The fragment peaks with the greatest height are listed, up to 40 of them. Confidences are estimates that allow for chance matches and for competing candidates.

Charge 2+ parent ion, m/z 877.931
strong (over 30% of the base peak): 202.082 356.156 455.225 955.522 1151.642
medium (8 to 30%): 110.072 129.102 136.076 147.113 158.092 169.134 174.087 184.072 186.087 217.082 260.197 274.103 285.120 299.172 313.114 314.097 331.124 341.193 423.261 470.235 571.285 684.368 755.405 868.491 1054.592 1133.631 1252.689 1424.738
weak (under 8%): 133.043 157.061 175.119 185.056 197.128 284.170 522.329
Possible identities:
1. NSEGDTPVSLALTEGHK - confident, 99%
PTMs: none
Calculated mass: 1753.8483 Da
Backbone bonds with an ion: 14 of 16
Residues whose order the peaks leave open: N1-S2, G4-D5
Peak labels: 147.113 = y1; 284.170 = y2; 341.193 = y3; 470.235 = y4; 571.285 = y5; 684.368 = y6; 755.405 = y7; 868.491 = y8; 955.522 = y9; 1054.592 = y10; 1151.642 = y11; 1252.689 = y12; 1424.738 = y14; 202.082 = b2; 331.124 = b3; 129.102 = y1-H2O; 1133.631 = y11-H2O; 184.072 = b2-H2O; 185.056 = b2-NH3; 313.114 = b3-H2O; 314.097 = b3-NH3; 174.087 = a2; 169.134 = PV-CO internal; 197.128 = PV internal; 217.082 = SE internal; 274.103 = SEG internal; 110.072 = imm. H

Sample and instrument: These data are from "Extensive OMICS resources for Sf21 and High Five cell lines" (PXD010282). Organisms in this study: Spodoptera frugiperda and Trichoplusia ni. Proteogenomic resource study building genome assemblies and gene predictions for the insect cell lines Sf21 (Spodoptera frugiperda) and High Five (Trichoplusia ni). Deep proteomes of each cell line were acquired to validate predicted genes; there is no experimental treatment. Recorded for this sample: strain: Sf21; material: cells; extract: tryptic peptides, high pH reversed-phase prefractionated; method: MaxQuant Andromeda peak list, HCD FTMS. Proteolytic enzyme: trypsin. Processing: isotope clusters collapsed and converted to charge 1; other peaks left as measured.